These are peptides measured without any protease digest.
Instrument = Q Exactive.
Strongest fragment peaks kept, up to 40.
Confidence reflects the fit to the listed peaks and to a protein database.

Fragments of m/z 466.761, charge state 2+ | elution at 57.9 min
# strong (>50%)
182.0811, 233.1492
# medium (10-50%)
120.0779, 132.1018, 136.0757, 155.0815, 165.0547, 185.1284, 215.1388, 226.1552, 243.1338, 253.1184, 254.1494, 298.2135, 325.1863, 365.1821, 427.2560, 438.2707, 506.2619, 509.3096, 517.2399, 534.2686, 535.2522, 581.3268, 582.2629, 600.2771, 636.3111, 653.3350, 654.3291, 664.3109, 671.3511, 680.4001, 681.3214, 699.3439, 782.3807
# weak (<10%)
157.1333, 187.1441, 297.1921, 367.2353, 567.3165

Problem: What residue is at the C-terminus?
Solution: It is tyrosine (Y).

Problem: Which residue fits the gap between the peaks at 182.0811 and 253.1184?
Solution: The match is alanine (A): gap 71.0373, residue mass 71.0371.

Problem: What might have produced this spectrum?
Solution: LALEPGVAY
Estimated confidence: 0.99

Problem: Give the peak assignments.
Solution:
y1: 182.0811
y2: 253.1184
y5: 506.2619
b2: 185.1284
b3: 298.2135
b4: 427.2560
b6: 581.3268
b7: 680.4001
a2: 157.1333
internal-PGV: 254.1494
internal-PGVA: 325.1863
Y immonium: 136.0757